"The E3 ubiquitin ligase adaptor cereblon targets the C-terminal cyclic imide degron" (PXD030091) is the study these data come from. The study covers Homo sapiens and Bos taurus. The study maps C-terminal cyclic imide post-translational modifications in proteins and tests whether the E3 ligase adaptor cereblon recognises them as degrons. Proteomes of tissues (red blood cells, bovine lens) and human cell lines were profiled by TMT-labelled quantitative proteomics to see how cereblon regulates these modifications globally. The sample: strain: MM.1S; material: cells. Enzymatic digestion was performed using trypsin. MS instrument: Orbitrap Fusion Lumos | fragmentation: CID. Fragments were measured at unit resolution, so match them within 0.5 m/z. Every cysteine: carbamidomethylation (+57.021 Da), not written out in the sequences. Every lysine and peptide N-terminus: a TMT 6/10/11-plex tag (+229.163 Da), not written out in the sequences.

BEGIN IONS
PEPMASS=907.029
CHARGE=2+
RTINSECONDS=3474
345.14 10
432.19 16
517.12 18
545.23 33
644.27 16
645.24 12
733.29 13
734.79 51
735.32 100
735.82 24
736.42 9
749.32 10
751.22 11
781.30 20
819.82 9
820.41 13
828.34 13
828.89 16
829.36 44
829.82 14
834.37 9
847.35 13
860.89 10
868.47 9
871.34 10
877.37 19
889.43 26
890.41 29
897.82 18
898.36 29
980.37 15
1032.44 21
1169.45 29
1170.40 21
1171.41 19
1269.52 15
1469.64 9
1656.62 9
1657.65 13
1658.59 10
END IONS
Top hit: DSIVHQAGMLKR (confidence 99%)
Modified residues: only the fixed ones; Elemental formula: C73[13C]8H139N21[15N]2O21S; Bonds covered: 7 of 11; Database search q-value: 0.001; Precursor neutral mass: 1812.043 Da; Order not shown by the fragments: Q6-A7, G8-K11
Interpreted peaks: [(1032.44, "y7+"), (1169.45, "y8+"), (735.32, "y11++"), (345.14, "b1+"), (432.19, "b2+"), (545.23, "b3+"), (644.27, "b4+"), (781.30, "b5+"), (980.37, "b7+"), (819.82, "b11++"), (517.12, "a3+"), (897.82, "precursor-H2O++"), (1170.40, "y8+ iso1")]